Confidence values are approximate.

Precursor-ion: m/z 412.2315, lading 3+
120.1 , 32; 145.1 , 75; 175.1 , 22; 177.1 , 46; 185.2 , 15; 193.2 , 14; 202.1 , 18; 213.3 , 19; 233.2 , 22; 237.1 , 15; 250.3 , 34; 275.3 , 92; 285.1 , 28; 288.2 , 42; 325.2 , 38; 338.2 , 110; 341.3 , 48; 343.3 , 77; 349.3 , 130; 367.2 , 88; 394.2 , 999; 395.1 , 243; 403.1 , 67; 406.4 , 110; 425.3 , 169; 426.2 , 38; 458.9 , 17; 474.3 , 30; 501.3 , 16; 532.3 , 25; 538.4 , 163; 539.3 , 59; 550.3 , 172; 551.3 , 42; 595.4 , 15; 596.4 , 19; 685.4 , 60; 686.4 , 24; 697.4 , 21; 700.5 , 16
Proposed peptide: (fo)-RLDHFIHLR 85%; else something else 15%
Molecular formula: C56H87N19O13 | Calculated monoisotopic mass: 1233.6731 Da | Error: -0.3 ppm | Bond coverage: 5 of 8 | From protein: Transcription regulatory protein SNF12 (SNF12, P53628) | Measured neutral mass: 1233.673 Da | Residues whose order the peaks leave open: R1-H4
Fragment annotation: 175.1: y1+; 288.2: y2+; 425.3: y3+; 538.4: y4+; 685.4: y5+; 343.3: y5++; 550.3: b4+; 697.4: b5+; 349.3: b5++; 474.3: b7++; 532.3: b4-H2O+; 120.1: immonium F; 426.2: y3+ 13C; 539.3: y4+ 13C; 551.3: b4+ 13C; 686.4: y5+ 13C

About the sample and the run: The sample was sourced from Saccharomyces cerevisiae. The study asks whether the histone H3K4 methyltransferase complex SET1C/COMPASS interacts with and methylates the SWI/SNF remodeler subunit Snf2 in vivo. GFP-tagged Snf2 was affinity-purified with GFP nanobodies from wild-type and set1 deletion yeast strains (three biological replicates each, plus untagged controls), and co-purifying proteins and modifications were identified by LC-MS/MS. Recorded for this sample: material: Snf2-GFP affinity purification; extract: GFP nanobody pull-down, in-gel trypsin digest. Protease used: trypsin. Measured on Orbitrap Fusion. Expect fragment mass errors of up to 0.5 m/z.